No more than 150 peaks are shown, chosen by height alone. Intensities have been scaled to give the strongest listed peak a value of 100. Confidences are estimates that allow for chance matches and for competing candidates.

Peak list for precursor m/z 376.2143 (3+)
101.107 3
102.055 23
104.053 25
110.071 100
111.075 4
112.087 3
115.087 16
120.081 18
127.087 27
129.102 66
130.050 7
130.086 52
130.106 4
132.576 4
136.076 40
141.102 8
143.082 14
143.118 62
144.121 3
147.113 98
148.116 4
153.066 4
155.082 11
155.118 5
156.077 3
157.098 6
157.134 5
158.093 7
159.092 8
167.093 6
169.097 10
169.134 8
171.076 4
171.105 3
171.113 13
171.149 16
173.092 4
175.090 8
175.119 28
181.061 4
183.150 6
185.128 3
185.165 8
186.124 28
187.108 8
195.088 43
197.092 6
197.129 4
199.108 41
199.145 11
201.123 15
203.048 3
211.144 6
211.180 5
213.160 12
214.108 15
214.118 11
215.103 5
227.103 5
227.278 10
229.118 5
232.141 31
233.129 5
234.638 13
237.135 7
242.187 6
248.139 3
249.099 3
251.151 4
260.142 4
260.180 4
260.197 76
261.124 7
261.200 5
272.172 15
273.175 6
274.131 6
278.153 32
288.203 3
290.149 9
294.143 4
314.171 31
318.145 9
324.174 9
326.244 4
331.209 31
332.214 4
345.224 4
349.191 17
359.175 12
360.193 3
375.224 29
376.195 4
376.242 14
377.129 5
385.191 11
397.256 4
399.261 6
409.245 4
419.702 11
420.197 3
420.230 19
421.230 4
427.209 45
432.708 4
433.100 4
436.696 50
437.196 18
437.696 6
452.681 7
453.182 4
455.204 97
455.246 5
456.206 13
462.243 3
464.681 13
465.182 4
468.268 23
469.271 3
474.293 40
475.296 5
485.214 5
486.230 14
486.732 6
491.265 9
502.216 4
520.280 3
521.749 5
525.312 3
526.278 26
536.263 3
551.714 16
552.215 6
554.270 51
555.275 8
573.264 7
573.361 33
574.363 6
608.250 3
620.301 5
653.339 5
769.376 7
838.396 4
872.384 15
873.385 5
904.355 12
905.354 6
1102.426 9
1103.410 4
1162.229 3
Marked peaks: y(1) +K 147.11, y(2) +I 260.20, y(4) +VD 474.29, y(5) +V 573.36, b(2) +HG 195.09, b(4) +PY 455.20, b(5) +V 554.27, b(6) +V 653.34, y(1)-H2O 129.10, y(1)-NH3 130.09, y(2)-H2O 242.19, y(7)-H2O++ 409.25, b(3)-H2O 274.13, b(5)-H2O 536.26, a(2) 167.09, a(4) 427.21, a(5) 526.28, internal-VVD 314.17, internal-GPY 318.15, internal-PYV 360.19, imm(K) 101.11, imm(H) 110.07, imm(Y) 136.08, imm(H) M+1 111.08, y(1)-H2O M+1 130.11, y(1) M+1 148.12, y(2) M+1 261.20, b(4) M+1 456.21, y(4) M+1 475.30, b(5) M+1 555.28, y(5) M+1 574.36
Best match: HGPYVVVDIK (0.99)
Formula: C53H83N13O14; Calculated monoisotopic mass: 1125.6182 Da; Precursor error: +2.5 ppm; Explained intensity: 43%; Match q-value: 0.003

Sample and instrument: Enzyme: trypsin. Fragmented using HCD.